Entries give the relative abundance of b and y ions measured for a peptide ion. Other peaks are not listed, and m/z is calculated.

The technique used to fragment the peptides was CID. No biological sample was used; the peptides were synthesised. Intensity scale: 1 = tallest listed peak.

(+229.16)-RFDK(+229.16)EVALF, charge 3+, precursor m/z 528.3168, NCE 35
935.576 (0.085) <y(6)>;
709.432 (0.493) <b(8)^2+>;
652.890 (1.000) <b(7)^2+>;
648.367 (0.056) <b(3)>;
617.371 (0.324) <b(6)^2+>;
567.837 (0.141) <b(5)^2+>;
503.316 (0.042) <b(4)^2+>;
468.292 (0.014) <y(6)^2+>;
449.276 (0.028) <y(4)>;
386.271 (0.028) <b(1)>;
324.687 (0.380) <b(3)^2+>;
279.170 (0.056) <y(2)>;
193.639 (0.028) <b(1)^2+>;
166.086 (0.070) <y(1)>

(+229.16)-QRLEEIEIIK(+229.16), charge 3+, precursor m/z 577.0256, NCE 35
1353.794 (0.045) <b(9)>;
1240.710 (0.068) <b(8)>;
1215.740 (0.023) <y(8)>;
1127.626 (0.159) <b(7)>;
1102.656 (0.011) <y(7)>;
998.583 (0.068) <b(6)>;
973.613 (0.091) <y(6)>;
885.499 (0.091) <b(5)>;
844.570 (0.227) <y(5)>;
756.457 (0.045) <b(4)>;
731.486 (0.375) <y(4)>;
686.424 (0.148) <y(9)^2+>;
677.401 (0.295) <b(9)^2+>;
627.414 (0.011) <b(3)>;
620.859 (0.455) <b(8)^2+>;
608.374 (0.023) <y(8)^2+>;
602.444 (0.636) <y(3)>;
564.317 (0.807) <b(7)^2+>;
551.831 (0.034) <y(7)^2+>;
514.330 (0.023) <b(2)>;
499.795 (0.273) <b(6)^2+>;
489.360 (1.000) <y(2)>;
487.310 (0.023) <y(6)^2+>;
443.253 (1.000) <b(5)^2+>;
378.732 (0.284) <b(4)^2+>;
376.276 (0.739) <y(1)>;
358.229 (0.034) <b(1)>;
314.211 (0.034) <b(3)^2+>;
257.669 (0.080) <b(2)^2+>;
245.184 (0.011) <y(2)^2+>

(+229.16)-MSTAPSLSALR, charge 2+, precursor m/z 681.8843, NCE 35
1188.650 (0.290) <b(10)>;
1075.566 (0.280) <b(9)>;
1004.528 (0.220) <b(8)>;
1002.558 (0.930) <y(10)>;
917.496 (0.200) <b(7)>;
915.526 (0.350) <y(9)>;
814.478 (0.380) <y(8)>;
804.412 (0.220) <b(6)>;
743.441 (0.840) <y(7)>;
717.380 (0.020) <b(5)>;
646.388 (0.050) <y(6)>;
620.328 (1.000) <b(4)>;
559.356 (0.050) <y(5)>;
549.290 (0.400) <b(3)>;
448.243 (0.230) <b(2)>;
446.272 (0.060) <y(4)>;
361.211 (0.370) <b(1)>;
359.240 (0.050) <y(3)>;
288.203 (0.020) <y(2)>;
280.182 (0.020) <y(5)^2+>

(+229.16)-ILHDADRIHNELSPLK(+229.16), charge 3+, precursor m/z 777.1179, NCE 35
1435.858 (0.023) <y(10)>;
1300.732 (0.011) <b(9)>;
1279.757 (0.057) <y(9)>;
1166.673 (0.057) <y(8)>;
1163.673 (0.034) <b(8)>;
1050.589 (0.230) <b(7)>;
1029.614 (0.126) <y(7)>;
994.050 (0.747) <y(15)^2+>;
977.539 (0.161) <b(15)^2+>;
937.508 (0.506) <y(14)^2+>;
920.997 (0.057) <b(14)^2+>;
915.571 (0.103) <y(6)>;
894.488 (0.425) <b(6)>;
872.471 (0.241) <b(13)^2+>;
868.978 (0.310) <y(13)^2+>;
828.955 (0.379) <b(12)^2+>;
811.465 (0.770) <y(12)^2+>;
786.529 (0.207) <y(5)>;
779.461 (0.011) <b(5)>;
772.413 (0.011) <b(11)^2+>;
718.433 (1.000) <y(10)^2+>;
708.424 (0.965) <b(4)>;
707.891 (0.184) <b(10)^2+>;
673.445 (0.379) <y(4)>;
650.870 (0.230) <b(9)^2+>;
640.382 (0.161) <y(9)^2+>;
593.397 (0.115) <b(3)>;
586.413 (0.563) <y(3)>;
583.840 (0.057) <y(8)^2+>;
582.340 (0.046) <b(8)^2+>;
525.798 (0.138) <b(7)^2+>;
515.311 (0.011) <y(7)^2+>;
489.360 (0.057) <y(2)>;
458.289 (0.011) <y(6)^2+>;
456.338 (0.241) <b(2)>;
447.748 (0.023) <b(6)^2+>;
393.768 (0.011) <y(5)^2+>;
376.276 (0.299) <y(1)>;
343.254 (0.310) <b(1)>

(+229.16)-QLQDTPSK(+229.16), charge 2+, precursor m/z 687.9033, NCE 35
1017.578 (0.220) <y(7)>;
999.531 (0.040) <b(7)>;
904.494 (0.120) <y(6)>;
815.446 (0.200) <b(5)>;
776.435 (0.150) <y(5)>;
714.398 (1.000) <b(4)>;
661.408 (0.930) <y(4)>;
599.371 (0.180) <b(3)>;
560.361 (0.370) <y(3)>;
509.293 (0.020) <y(7)^2+>;
471.313 (0.130) <b(2)>;
463.308 (0.030) <y(2)>;
452.750 (0.010) <y(6)^2+>;
376.276 (0.120) <y(1)>;
358.229 (0.230) <b(1)>;
331.208 (0.010) <y(4)^2+>

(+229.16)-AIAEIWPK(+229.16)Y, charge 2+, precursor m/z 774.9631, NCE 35
1248.719 (0.120) <y(8)>;
1135.635 (0.270) <y(7)>;
1064.598 (0.160) <y(6)>;
1010.587 (0.020) <b(7)>;
935.555 (0.230) <y(5)>;
913.534 (0.450) <b(6)>;
822.471 (0.610) <y(4)>;
727.455 (0.660) <b(5)>;
684.426 (0.540) <b(8)^2+>;
636.392 (1.000) <y(3)>;
624.863 (0.020) <y(8)^2+>;
614.371 (0.580) <b(4)>;
539.339 (0.070) <y(2)>;
485.328 (0.180) <b(3)>;
414.291 (0.320) <b(2)>;
301.207 (0.200) <b(1)>

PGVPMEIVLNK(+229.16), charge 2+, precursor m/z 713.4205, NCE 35
1271.760 (0.110) <y(9)>;
1172.691 (0.260) <y(8)>;
1075.638 (0.030) <y(7)>;
1050.565 (0.110) <b(10)>;
944.598 (0.090) <y(6)>;
936.522 (0.160) <b(9)>;
823.438 (0.150) <b(8)>;
815.555 (0.180) <y(5)>;
724.370 (0.080) <b(7)>;
702.471 (0.320) <y(4)>;
636.383 (0.110) <y(9)^2+>;
611.286 (0.120) <b(6)>;
603.403 (0.420) <y(3)>;
586.849 (1.000) <y(8)^2+>;
538.323 (0.030) <y(7)^2+>;
490.319 (0.460) <y(2)>;
482.243 (0.050) <b(5)>;
472.803 (0.070) <y(6)^2+>;
408.281 (0.010) <y(5)^2+>;
376.276 (0.280) <y(1)>;
351.203 (0.010) <b(4)>;
254.150 (0.060) <b(3)>

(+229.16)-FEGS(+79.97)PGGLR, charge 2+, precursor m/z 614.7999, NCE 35
1054.481 (0.040) <b(8)>;
941.397 (0.030) <b(7)>;
884.375 (0.030) <b(6)>;
852.361 (0.010) <y(8)>;
730.301 (0.020) <b(4)>;
723.319 (0.020) <y(7)>;
563.303 (0.020) <b(3)>;
506.281 (0.060) <b(2)>;
499.299 (1.000) <y(5)>;
377.239 (0.030) <b(1)>;
345.224 (0.030) <y(3)>;
288.203 (0.020) <y(2)>

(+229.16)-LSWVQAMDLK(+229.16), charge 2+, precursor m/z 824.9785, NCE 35
1306.703 (0.300) <y(9)>;
1273.681 (0.110) <b(9)>;
1219.671 (0.150) <y(8)>;
1160.597 (0.910) <b(8)>;
1045.570 (0.120) <b(7)>;
1033.591 (0.330) <y(7)>;
934.523 (0.280) <y(6)>;
914.530 (0.220) <b(6)>;
843.493 (0.250) <b(5)>;
806.464 (0.300) <y(5)>;
735.427 (0.200) <y(4)>;
715.434 (0.390) <b(4)>;
616.366 (0.340) <b(3)>;
604.387 (0.150) <y(3)>;
489.360 (1.000) <y(2)>;
430.286 (0.180) <b(2)>;
376.276 (0.190) <y(1)>;
343.254 (0.160) <b(1)>

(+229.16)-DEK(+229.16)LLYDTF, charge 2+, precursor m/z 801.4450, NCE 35
1257.693 (0.030) <y(8)>;
1128.650 (0.020) <y(7)>;
1057.666 (0.020) <b(5)>;
944.582 (0.010) <b(4)>;
718.906 (0.080) <b(8)^2+>;
668.382 (1.000) <b(7)^2+>;
610.868 (0.110) <b(6)^2+>;
529.337 (0.130) <b(5)^2+>;
474.240 (0.020) <b(2)>;
472.794 (0.060) <b(4)^2+>;
345.197 (0.030) <b(1)>